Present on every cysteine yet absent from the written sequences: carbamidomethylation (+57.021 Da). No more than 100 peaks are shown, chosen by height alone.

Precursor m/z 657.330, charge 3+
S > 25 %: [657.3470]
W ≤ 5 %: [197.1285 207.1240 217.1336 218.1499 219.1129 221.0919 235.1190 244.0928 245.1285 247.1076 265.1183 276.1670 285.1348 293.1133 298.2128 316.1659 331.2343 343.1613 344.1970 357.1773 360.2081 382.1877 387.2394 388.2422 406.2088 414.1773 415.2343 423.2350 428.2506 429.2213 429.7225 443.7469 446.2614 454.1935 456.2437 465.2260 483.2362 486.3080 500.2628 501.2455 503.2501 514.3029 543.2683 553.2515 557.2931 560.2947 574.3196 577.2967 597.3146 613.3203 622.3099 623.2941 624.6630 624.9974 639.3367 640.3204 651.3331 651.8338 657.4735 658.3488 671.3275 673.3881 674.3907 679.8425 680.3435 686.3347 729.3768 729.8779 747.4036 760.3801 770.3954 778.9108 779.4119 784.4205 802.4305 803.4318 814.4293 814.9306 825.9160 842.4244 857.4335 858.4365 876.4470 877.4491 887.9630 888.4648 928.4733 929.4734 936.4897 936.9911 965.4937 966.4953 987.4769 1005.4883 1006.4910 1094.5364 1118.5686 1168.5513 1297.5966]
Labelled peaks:
y2 218.15
y3 331.23
y4 446.26
y5 574.32
y6 673.39
y7 802.43
y8 965.49
y9 1094.54
y14(2+) 825.92
b2 221.09
b5 577.30
b7 747.40
b8 876.45
b9 1005.49
b9(2+) 503.25
b10 1168.55
b11 1297.60
y4-H2O 428.25
y5-NH3 557.29
y7-H2O 784.42
b9-H2O 987.48
precursor-H2O(3+) 651.33
VQD internal 343.16
EVQ internal 357.18
VQDL internal 456.24
y6 13C 674.39
y7 13C 803.43
b8 13C 877.45
y8 13C 966.50
b9 13C 1006.49
Best hit: YGVKEGLEEYEVQDLAK (99%)
Chemical formula: C88H136N20O31
Calculated mass: 1968.9680 Da
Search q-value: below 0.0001
Measured neutral mass: 1968.968 Da
Probably mixed in: VPFAVVGANTEVVNADGRR [z=3] - b2 197.13, b3 344.20, y3 388.24, b4 415.23, b5 514.30

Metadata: The sample originates from Thermochaetoides thermophila. Mitochondrial complex I was purified from the thermophilic fungus Chaetomium thermophilum for a cryo-EM structure study. A single proteomic run checks the protein composition of the purified complex. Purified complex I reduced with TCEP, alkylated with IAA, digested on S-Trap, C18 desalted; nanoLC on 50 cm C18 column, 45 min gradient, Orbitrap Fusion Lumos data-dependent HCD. The sample: material: purified mitochondrial complex I. enzyme=trypsin. Mass spectrometer: Orbitrap Fusion Lumos. Fragmentation method: HCD.